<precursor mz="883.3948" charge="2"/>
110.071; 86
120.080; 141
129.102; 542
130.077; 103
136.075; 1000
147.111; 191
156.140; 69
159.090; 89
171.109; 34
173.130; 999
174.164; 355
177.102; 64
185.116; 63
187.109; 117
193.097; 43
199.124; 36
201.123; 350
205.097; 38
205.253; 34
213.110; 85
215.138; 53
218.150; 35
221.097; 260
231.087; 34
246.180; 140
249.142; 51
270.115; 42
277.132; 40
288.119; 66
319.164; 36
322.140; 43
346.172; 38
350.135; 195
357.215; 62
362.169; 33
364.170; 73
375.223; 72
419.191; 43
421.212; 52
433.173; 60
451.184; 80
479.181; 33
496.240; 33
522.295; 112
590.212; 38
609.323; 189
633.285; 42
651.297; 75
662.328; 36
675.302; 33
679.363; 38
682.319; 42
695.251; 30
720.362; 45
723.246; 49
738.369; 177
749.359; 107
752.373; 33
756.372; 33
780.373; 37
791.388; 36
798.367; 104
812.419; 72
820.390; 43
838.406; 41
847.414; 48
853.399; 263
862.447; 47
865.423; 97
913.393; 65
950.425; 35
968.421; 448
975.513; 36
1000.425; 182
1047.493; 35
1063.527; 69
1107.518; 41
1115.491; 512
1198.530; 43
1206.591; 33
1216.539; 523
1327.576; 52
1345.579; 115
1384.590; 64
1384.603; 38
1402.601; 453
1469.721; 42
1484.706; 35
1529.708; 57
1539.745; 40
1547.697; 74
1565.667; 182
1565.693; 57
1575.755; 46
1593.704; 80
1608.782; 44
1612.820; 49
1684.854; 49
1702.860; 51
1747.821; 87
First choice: SIYGETFDDESFEVK
Probability correct: 99%
PTMs: none | Formula: C79H112N16O30 | Error: +1.1 ppm | Share of listed intensity explained: 64% | Bond coverage: 13 of 14 | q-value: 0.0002 | Measured neutral mass: 1764.775 Da | Residues the ladder does not order: S1-I2
Assigned peaks:
147.111: y1
246.180: y2
375.223: y3
522.295: y4
609.323: y5
738.369: y6
853.399: y7
968.421: y8
1115.491: y9
1216.539: y10
1345.579: y11
1402.601: y12
1565.667: y13
201.123: b2
421.212: b4
651.297: b6
798.367: b7
913.393: b8
129.102: y1-H2O
357.215: y3-H2O
720.362: y6-H2O
1198.530: y10-H2O
1327.576: y11-H2O
1384.590: y12-H2O
346.172: b3-H2O
633.285: b6-H2O
173.130: a2
288.119: internal-GET
350.135: internal-YGE
451.184: internal-YGET
120.080: immonium F
136.075: immonium Y

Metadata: Proteolysis: trypsin.